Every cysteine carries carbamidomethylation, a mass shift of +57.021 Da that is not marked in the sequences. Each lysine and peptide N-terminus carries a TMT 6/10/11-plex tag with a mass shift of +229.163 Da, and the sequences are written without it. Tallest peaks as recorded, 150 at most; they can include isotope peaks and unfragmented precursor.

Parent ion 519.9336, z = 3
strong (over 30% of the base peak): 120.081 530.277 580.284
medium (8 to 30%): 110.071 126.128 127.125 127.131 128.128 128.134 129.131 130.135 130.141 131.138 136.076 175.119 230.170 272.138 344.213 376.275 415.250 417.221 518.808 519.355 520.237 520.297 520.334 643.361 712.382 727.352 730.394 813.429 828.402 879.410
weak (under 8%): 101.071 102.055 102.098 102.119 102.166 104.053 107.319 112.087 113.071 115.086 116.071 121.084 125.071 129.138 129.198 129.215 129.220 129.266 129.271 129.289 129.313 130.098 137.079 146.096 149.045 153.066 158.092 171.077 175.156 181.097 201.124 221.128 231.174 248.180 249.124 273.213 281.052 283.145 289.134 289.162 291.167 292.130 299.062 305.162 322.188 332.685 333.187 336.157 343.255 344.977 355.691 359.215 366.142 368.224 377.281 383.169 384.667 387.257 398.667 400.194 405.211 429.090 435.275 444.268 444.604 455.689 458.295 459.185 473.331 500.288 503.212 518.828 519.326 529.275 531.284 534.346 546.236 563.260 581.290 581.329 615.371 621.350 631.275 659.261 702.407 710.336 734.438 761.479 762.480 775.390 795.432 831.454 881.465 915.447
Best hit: NADLSTFYQNR
Posterior probability: 99%
Next best: -
PTMs: only the fixed ones
Calculated monoisotopic mass: 1556.7786 Da
Precursor mass error: +0.2 ppm
Explained intensity: 64%
Interpreted peaks: {"101.071": "imm. Q", "112.087": "imm. R-NH3", "120.081": "imm. F", "121.084": "imm. F M+1", "126.128": "tag reporter", "127.125": "tag reporter", "127.131": "tag reporter", "128.128": "tag reporter", "128.134": "tag reporter", "129.131": "tag reporter", "129.138": "tag reporter", "130.135": "tag reporter", "130.141": "tag reporter", "131.138": "tag reporter", "136.076": "imm. Y", "137.079": "imm. Y M+1", "158.092": "y1-NH3+", "175.119": "y1+", "201.124": "int LS", "221.128": "int TF-CO", "230.170": "intact tag", "231.174": "intact tag M+1", "249.124": "int TF", "272.138": "y2-NH3+", "289.162": "y2+", "292.130": "int YQ", "336.157": "int STF", "344.213": "b1+", "387.257": "a2+", "400.194": "y3-NH3+", "415.250": "b2+", "417.221": "y3+", "530.277": "b3+", "531.284": "b3+ M+1", "563.260": "y4-NH3+", "580.284": "y4+", "581.290": "y4+ M+1", "615.371": "a4+", "643.361": "b4+", "712.382": "b5-H2O+", "727.352": "y5+", "730.394": "b5+", "813.429": "b6-H2O+", "828.402": "y6+"}

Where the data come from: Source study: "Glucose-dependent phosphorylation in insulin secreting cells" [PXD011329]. Sample: Rattus norvegicus. The proteins had been digested by trypsin. Data acquired on LTQ Orbitrap Elite.